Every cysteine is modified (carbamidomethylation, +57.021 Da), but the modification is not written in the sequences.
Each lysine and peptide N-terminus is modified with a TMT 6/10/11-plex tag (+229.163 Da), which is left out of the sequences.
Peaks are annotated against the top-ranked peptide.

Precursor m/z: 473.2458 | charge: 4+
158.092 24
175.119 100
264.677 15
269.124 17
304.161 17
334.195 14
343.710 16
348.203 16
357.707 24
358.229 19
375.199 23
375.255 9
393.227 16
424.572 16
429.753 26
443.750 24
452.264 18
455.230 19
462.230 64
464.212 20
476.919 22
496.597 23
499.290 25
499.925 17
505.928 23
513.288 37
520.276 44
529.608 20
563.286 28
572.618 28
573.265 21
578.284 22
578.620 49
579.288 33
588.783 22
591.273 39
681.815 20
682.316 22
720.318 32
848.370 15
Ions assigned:
m/z 158.09: y1-NH3
m/z 175.12: y1
m/z 264.68: b3^2
m/z 304.16: y2
m/z 348.20: b8^3
m/z 357.71: b5^2
m/z 358.23: b2
m/z 375.20: y3
m/z 393.23: b6^2
m/z 443.75: b7^2
m/z 462.23: y4
m/z 476.92: b11^3
m/z 505.93: b12^3
m/z 513.29: b8-NH3^2
m/z 529.61: b13^3
m/z 572.62: b14^3
m/z 573.27: y5-H2O
m/z 588.78: y10^2
m/z 591.27: y5
m/z 681.82: y12^2
m/z 682.32: y12^2 isotope
m/z 720.32: y6
m/z 848.37: y7
Proposed sequence: AGR(+14.02)GEATRQEESAER
How sure: strong
Modifications: methylation on R3
Molecular formula: C72[13C]4H129N26[15N]O29
Monoisotopic mass: 1888.9554 Da
Mass error: -0.7 ppm
Explained intensity: 62%
Taxon: Homo sapiens
Precursor neutral mass: 1888.954 Da
Order not shown by the fragments: A1-G2, G4-E5

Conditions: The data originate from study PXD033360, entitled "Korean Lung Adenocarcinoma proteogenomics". The sample was sourced from Homo sapiens. Sample details: material: lung tissue; clinical group: never-smoker lung adenocarcinoma without EGFR or ALK alteration; extract: tryptic peptides, high-pH reversed-phase fraction, global proteome; fraction: 3. The peptides result from digestion with trypsin. Precursors were fragmented using HCD; instrument: Q Exactive.